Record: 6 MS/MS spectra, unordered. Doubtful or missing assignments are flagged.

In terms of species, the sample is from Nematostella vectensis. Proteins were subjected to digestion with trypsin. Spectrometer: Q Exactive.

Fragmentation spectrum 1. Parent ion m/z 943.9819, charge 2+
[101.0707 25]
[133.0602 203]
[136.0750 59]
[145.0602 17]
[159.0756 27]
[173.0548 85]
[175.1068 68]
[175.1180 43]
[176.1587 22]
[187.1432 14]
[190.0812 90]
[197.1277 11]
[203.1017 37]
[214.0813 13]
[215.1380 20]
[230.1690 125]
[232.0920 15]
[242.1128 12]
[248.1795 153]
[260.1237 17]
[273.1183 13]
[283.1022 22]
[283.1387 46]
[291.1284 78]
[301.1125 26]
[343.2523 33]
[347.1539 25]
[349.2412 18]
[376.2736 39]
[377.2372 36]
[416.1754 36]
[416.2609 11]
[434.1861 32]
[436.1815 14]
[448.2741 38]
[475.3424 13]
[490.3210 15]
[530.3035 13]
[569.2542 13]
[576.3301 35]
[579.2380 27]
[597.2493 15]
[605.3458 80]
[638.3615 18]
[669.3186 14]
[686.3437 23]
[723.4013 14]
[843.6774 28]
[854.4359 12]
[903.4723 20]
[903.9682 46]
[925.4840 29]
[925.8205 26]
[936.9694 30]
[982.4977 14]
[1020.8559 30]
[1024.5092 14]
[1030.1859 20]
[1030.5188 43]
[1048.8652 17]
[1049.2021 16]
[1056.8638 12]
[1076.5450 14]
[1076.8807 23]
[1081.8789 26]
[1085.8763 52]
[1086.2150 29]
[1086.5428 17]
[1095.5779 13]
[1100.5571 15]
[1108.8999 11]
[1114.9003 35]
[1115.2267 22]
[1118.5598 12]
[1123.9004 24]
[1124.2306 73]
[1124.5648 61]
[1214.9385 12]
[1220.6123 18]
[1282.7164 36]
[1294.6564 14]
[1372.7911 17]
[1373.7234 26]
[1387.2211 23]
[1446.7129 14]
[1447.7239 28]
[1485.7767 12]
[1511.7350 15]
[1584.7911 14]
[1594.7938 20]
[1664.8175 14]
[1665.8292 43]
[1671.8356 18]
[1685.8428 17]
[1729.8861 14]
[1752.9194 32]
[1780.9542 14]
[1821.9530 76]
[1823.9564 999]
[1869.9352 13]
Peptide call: [TMT6plex]-FAQFMQLM[Oxidation]NNQLR picked at isotope +1 (good)
Mods: a TMT 6/10/11-plex tag on the N-terminus and oxidation on M8; Share of listed intensity explained: 10%; Cleavages seen: 10 of 12
Fragment annotation: 230.1690 [cleaved tag], 175.1180 [y1], 448.2741 [b2], 377.2372 [b1], 576.3301 [b3], 101.0707 [Q immonium], 349.2412 [a1], 982.4977 [b6], 723.4013 [b4], 530.3035 [y4], 1095.5779 [b7], 854.4359 [b5], 416.2609 [y3]

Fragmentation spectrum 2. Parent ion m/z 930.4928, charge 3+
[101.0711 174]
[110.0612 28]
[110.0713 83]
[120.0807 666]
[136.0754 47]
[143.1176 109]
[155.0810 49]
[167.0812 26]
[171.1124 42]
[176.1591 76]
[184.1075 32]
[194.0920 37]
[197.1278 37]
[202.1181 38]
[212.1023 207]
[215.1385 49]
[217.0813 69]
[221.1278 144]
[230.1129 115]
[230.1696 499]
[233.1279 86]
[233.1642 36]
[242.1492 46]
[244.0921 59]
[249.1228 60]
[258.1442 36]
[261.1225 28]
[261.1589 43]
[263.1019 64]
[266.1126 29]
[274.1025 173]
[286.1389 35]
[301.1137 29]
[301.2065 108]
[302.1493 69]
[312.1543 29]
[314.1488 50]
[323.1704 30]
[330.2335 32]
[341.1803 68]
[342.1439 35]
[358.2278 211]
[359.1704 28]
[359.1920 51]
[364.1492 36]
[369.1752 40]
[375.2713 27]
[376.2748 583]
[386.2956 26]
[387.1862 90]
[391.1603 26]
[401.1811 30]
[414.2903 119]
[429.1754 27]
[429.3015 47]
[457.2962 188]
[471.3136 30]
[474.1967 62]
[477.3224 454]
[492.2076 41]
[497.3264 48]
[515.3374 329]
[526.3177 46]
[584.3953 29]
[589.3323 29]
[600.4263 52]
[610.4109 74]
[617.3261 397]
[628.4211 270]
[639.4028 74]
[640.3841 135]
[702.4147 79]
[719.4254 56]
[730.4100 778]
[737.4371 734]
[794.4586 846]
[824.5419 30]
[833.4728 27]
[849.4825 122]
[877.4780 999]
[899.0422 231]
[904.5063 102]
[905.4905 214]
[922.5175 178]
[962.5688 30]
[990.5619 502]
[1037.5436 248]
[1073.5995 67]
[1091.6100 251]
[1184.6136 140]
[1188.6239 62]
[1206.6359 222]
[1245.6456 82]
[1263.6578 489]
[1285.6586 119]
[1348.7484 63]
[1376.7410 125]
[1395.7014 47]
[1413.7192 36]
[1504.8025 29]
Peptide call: [TMT6plex]-QVC[Carbamidomethyl]LFLTDGIQTFDQGPYTK[TMT6plex] (firm)
Mods: a TMT 6/10/11-plex tag on the N-terminus, carbamidomethylation on C3 and a TMT 6/10/11-plex tag on K20; Precursor mass error: +1.9 ppm; Share of listed intensity explained: 83%; Cleavages seen: 19 of 19
Fragment annotation: 877.4780 [b5], 794.4586 [y5], 730.4100 [b4], 737.4371 [y4], 120.0807 [F immonium], 376.2748 [y1], 990.5619 [b6], 230.1696 [cleaved tag], 1263.6578 [b9], 477.3224 [y2], 617.3261 [b3], 1091.6100 [b7], 1037.5436 [y7], 1206.6359 [b8], 905.4905 [y6-NH3], 358.2278 [b1], 212.1023 [internal QT-H2O], 457.2962 [b2], 922.5175 [y6], 101.0711 [Q immonium], 274.1025 [internal TDG], 221.1278 [internal TF-CO], 1184.6136 [y8], 640.3841 [y3], 1376.7410 [b10], 849.4825 [a5], 1285.6586 [y9], 230.1129 [internal QT], 143.1176 [internal GI-CO], 904.5063 [y6-H2O], 387.1862 [internal LTDG], 233.1279 [internal PY-CO], 1245.6456 [b9-H2O], 702.4147 [a4], 217.0813 [internal TD], 1073.5995 [b7-H2O], 263.1019 [internal FD], 1348.7484 [a10], 1188.6239 [b8-H2O], 249.1228 [internal TF], 244.0921 [internal DQ], 719.4254 [y4-H2O], 215.1385 [internal LT], 155.0810 [internal GP], 136.0754 [Y immonium], 1395.7014 [y10-H2O], 429.3015 [a2], 242.1492 [internal IQ], 261.1589 [internal LF], 171.1124 [internal GI], 492.2076 [internal QTFD], 202.1181 [internal QT-CO], 197.1278 [internal LT-H2O], 233.1642 [internal LF-CO], 1413.7192 [y10], 364.1492 [internal TFD], 286.1389 [internal DGI], 330.2335 [a1], 962.5688 [a6], 589.3323 [a3], 301.1137 [internal DQG], 1504.8025 [b11], 261.1225 [internal PY], 391.1603 [internal FDQ]

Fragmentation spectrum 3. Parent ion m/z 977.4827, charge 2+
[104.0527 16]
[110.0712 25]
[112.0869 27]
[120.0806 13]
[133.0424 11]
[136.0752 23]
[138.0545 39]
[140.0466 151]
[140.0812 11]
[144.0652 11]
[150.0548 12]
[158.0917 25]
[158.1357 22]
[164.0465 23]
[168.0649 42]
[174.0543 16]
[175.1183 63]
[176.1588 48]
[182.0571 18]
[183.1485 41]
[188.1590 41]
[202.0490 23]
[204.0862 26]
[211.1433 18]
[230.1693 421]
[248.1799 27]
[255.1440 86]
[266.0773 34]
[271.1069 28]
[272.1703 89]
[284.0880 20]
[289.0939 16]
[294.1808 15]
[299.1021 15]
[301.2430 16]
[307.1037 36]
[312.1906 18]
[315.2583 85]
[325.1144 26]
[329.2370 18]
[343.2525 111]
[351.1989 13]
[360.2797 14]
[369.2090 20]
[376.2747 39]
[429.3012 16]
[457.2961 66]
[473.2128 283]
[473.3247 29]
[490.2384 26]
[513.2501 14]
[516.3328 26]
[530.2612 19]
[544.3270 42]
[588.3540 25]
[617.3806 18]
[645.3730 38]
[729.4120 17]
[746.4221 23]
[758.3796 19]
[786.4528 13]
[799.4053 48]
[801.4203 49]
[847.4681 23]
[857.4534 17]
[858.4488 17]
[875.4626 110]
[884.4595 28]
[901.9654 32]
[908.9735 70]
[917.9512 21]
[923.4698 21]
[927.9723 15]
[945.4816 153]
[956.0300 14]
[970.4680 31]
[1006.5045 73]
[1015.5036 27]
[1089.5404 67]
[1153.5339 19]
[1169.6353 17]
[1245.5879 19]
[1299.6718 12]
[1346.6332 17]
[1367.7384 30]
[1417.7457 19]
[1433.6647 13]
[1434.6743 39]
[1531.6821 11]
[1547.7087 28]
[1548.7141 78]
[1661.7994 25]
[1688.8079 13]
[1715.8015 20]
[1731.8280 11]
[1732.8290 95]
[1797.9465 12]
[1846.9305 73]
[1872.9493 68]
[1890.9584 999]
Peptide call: [TMT6plex]-LNSTTEMM[Oxidation]PITW[Dioxidation]PR (good)
Mods: a TMT 6/10/11-plex tag on the N-terminus, oxidation on M8 and dioxidation on W12; Precursor mass error: -1.5 ppm; Share of listed intensity explained: 43%; Cleavages seen: 11 of 13
Fragment annotation: 230.1693 [cleaved tag], 473.2128 [y3-NH3], 945.4816 [parent-CH4SO++], 343.2525 [b1], 875.4626 [b6], 272.1703 [y2], 255.1440 [y2-NH3], 315.2583 [a1], 1006.5045 [b7], 1089.5404 [b8-CH4SO], 457.2961 [b2], 175.1183 [y1], 801.4203 [y6], 544.3270 [b3], 645.3730 [b4], 1547.7087 [y13-CH4SO], 884.4595 [y7-CH4SO], 1015.5036 [y8-CH4SO], 112.0869 [R-NH3 immonium], 516.3328 [a3], 490.2384 [y3], 158.0917 [y1-NH3], 746.4221 [b5], 847.4681 [a6], 1245.5879 [y10-CH4SO], 530.2612 [internal PITW[Dioxidation]], 1153.5339 [b8], 617.3806 [a4], 312.1906 [internal PIT], 1346.6332 [y11-CH4SO], 857.4534 [b6-H2O], 104.0527 [M immonium], 429.3012 [a2], 294.1808 [internal PIT-H2O], 1433.6647 [y12-CH4SO], 1299.6718 [b10-CH4SO]

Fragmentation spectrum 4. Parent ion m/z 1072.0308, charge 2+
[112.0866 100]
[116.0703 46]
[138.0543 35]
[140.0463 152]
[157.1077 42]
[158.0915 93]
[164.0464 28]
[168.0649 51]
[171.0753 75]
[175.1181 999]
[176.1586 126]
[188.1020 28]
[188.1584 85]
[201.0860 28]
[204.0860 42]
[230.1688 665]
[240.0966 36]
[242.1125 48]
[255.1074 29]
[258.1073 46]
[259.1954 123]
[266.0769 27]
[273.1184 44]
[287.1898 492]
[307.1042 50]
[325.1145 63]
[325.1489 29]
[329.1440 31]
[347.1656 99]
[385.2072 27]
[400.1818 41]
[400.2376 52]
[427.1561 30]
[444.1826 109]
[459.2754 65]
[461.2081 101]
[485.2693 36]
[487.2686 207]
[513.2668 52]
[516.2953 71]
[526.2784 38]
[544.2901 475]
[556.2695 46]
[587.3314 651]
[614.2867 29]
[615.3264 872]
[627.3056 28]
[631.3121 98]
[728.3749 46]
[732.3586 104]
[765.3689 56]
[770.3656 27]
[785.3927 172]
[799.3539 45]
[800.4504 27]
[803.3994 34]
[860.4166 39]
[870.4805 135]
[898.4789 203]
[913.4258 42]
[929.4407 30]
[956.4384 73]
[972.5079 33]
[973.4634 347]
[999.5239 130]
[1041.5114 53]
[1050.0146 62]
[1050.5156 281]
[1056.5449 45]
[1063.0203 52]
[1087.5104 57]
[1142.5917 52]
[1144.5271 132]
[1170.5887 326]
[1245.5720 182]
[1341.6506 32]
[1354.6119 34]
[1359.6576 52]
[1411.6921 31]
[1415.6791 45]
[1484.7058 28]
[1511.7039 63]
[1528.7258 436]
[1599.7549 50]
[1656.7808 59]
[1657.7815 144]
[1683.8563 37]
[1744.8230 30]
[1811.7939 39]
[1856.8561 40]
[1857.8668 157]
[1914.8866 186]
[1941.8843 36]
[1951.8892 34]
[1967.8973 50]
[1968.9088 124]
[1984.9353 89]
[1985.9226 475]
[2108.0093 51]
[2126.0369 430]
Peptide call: [TMT6plex]-GP[Oxidation]SGAP[Oxidation]GITGNP[Oxidation]GATGINGDR (good)
Mods: a TMT 6/10/11-plex tag on the N-terminus, oxidation on P2, oxidation on P6 and oxidation on P12; Precursor mass error: -1.6 ppm; Share of listed intensity explained: 71%; Cleavages seen: 18 of 20
Fragment annotation: 175.1181 [y1], 615.3264 [b5], 230.1688 [cleaved tag], 587.3314 [a5], 287.1898 [b1], 544.2901 [b4], 1528.7258 [y16], 973.4634 [y10], 1170.5887 [b11], 487.2686 [b3], 898.4789 [b8], 1245.5720 [y13], 785.3927 [b7], 870.4805 [a8], 1144.5271 [y12], 999.5239 [b9], 259.1954 [a1], 444.1826 [y4-NH3], 732.3586 [y7], 461.2081 [y4], 112.0866 [R-NH3 immonium], 347.1656 [y3], 631.3121 [y6], 158.0915 [y1-NH3], 171.0753 [internal P[Oxidation]G], 956.4384 [y10-NH3], 516.2953 [a4], 459.2754 [a3], 1511.7039 [y16-NH3], 1656.7808 [y18], 1087.5104 [y11], 400.2376 [b2], 1142.5917 [a11], 513.2668 [internal P[Oxidation]GATGI], 1063.0203 [parent-H2O++], 1599.7549 [y17], 242.1125 [internal GAP[Oxidation]], 556.2695 [internal P[Oxidation]GITGN], 728.3749 [b6], 258.1073 [internal P[Oxidation]SG], 1056.5449 [b10], 1415.6791 [y15], 273.1184 [y2-NH3], 157.1077 [y1-H2O], 400.1818 [internal INGD], 1856.8561 [y20], 860.4166 [y9], 526.2784 [b4-H2O], 240.0966 [internal P[Oxidation]SG-H2O], 803.3994 [y8], 329.1440 [internal P[Oxidation]SGA], 1411.6921 [b14], 614.2867 [y6-NH3], 201.0860 [internal P[Oxidation]S], 385.2072 [internal P[Oxidation]GIT]

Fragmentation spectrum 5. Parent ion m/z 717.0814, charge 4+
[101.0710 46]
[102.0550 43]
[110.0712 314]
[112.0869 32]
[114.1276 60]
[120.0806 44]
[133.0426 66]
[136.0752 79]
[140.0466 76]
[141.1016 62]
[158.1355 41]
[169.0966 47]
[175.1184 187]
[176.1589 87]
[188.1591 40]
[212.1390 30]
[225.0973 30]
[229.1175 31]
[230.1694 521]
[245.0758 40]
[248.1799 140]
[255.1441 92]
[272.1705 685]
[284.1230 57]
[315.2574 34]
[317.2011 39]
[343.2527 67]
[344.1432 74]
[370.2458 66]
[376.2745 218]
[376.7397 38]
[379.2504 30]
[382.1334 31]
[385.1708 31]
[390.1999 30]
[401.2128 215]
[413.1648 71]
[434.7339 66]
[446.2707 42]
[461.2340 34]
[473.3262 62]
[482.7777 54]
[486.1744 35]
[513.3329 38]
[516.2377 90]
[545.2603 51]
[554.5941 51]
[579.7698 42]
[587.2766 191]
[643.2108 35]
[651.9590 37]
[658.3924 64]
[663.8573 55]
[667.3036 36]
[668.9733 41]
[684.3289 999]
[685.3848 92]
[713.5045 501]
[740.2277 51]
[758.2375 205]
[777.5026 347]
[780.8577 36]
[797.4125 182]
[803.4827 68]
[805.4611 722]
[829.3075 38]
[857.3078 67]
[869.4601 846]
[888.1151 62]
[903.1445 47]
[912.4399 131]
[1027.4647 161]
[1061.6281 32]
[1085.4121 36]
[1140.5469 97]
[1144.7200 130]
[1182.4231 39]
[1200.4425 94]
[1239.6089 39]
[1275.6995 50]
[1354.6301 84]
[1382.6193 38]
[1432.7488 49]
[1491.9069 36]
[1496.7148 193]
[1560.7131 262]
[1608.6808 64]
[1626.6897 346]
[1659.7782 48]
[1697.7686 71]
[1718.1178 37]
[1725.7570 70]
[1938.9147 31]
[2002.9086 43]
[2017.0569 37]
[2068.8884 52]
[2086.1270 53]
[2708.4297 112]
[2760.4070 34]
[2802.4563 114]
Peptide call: [TMT6plex]-MK[TMT6plex]C[Trioxidation]EC[Carbamidomethyl]SHEDVLDDLPADEPR (good)
Mods: a TMT 6/10/11-plex tag on the N-terminus, a TMT 6/10/11-plex tag on K2, trioxidation on C3 and carbamidomethylation on C5; Precursor mass error: -2.4 ppm; Share of listed intensity explained: 53%; Cleavages seen: 14 of 19
Fragment annotation: 684.3289 [y6], 869.4601 [b3], 272.1705 [y2], 230.1694 [cleaved tag], 1626.6897 [b9], 110.0712 [H immonium], 401.2128 [y3], 587.2766 [y5], 175.1184 [y1], 797.4125 [y7], 1027.4647 [y9], 912.4399 [y8], 1140.5469 [y10], 255.1441 [y2-NH3], 516.2377 [y4], 1354.6301 [a7], 344.1432 [internal EDV], 1697.7686 [a10], 413.1648 [internal PADE], 1725.7570 [b10], 133.0426 [C(cam) immonium], 1608.6808 [b9-H2O], 141.1016 [internal PA-CO], 284.1230 [internal PAD], 2068.8884 [b13], 169.0966 [internal PA], 102.0550 [E immonium], 579.7698 [b5++], 245.0758 [internal ED], 1239.6089 [y11], 1382.6193 [b7], 651.9590 [b12+++], 667.3036 [y6-NH3], 112.0869 [R-NH3 immonium], 382.1334 [internal HED], 229.1175 [internal LD], 225.0973 [internal SH], 390.1999 [y7-H2O++]

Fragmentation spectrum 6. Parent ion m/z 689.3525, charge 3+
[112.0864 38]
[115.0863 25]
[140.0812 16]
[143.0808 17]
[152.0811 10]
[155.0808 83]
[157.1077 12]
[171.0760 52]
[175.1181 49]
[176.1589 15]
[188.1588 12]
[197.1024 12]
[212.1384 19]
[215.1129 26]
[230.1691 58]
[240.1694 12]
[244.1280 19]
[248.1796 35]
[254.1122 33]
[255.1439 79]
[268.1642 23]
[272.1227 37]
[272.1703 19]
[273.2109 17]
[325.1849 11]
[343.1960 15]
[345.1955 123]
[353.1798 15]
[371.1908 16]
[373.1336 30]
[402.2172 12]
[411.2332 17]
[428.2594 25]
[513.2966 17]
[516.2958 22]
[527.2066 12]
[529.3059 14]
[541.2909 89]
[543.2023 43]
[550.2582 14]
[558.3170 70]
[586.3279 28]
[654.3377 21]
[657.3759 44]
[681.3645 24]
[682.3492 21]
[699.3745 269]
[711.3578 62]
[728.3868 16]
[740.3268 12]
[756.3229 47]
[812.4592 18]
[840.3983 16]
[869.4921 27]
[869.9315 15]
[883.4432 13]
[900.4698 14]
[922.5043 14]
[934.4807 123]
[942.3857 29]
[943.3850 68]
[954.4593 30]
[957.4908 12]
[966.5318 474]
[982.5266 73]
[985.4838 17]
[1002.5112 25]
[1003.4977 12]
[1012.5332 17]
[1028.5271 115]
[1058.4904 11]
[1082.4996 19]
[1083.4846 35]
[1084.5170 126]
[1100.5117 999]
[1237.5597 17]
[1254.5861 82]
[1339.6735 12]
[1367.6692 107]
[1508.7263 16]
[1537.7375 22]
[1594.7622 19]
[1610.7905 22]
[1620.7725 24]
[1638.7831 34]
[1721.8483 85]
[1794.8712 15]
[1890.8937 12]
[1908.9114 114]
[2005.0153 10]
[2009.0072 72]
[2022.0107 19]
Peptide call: [TMT6plex]-DGRP[Oxidation]GP[Oxidation]SGDPGLP[Oxidation]GTVGPR (fair)
Fragment annotation: 1100.5117 [b9], 966.5318 [y10], 699.3745 [y7], 345.1955 [b1], 1367.6692 [b12], 1721.8483 [y18], 155.0808 [internal PG], 1254.5861 [b11], 255.1439 [y2-NH3], 558.3170 [b3], 711.3578 [b5-NH3], 230.1691 [cleaved tag], 171.0760 [internal P[Oxidation]G], 175.1181 [y1], 543.2023 [internal P[Oxidation]GP[Oxidation]SGD], 112.0864 [R-NH3 immonium], 272.1227 [internal P[Oxidation]GT], 1083.4846 [b9-NH3], 1638.7831 [b15], 254.1122 [internal P[Oxidation]GT-H2O], 373.1336 [internal P[Oxidation]SGD], 586.3279 [y6], 428.2594 [y4], 681.3645 [y7-H2O], 1620.7725 [b15-H2O], 268.1642 [internal PGL], 1537.7375 [b14], 1610.7905 [a15], 682.3492 [y7-NH3], 654.3377 [b4-NH3], 1082.4996 [b9-H2O], 272.1703 [y2], 812.4592 [y8], 1237.5597 [b11-NH3], 411.2332 [y4-NH3], 985.4838 [b8], 143.0808 [internal P[Oxidation]G-CO], 728.3868 [b5], 1508.7263 [y16], 371.1908 [internal P[Oxidation]GTV], 1794.8712 [b17], 529.3059 [y5], 1339.6735 [a12], 527.2066 [internal P[Oxidation]SGDPG], 957.4908 [a8], 157.1077 [y1-H2O], 402.2172 [b2]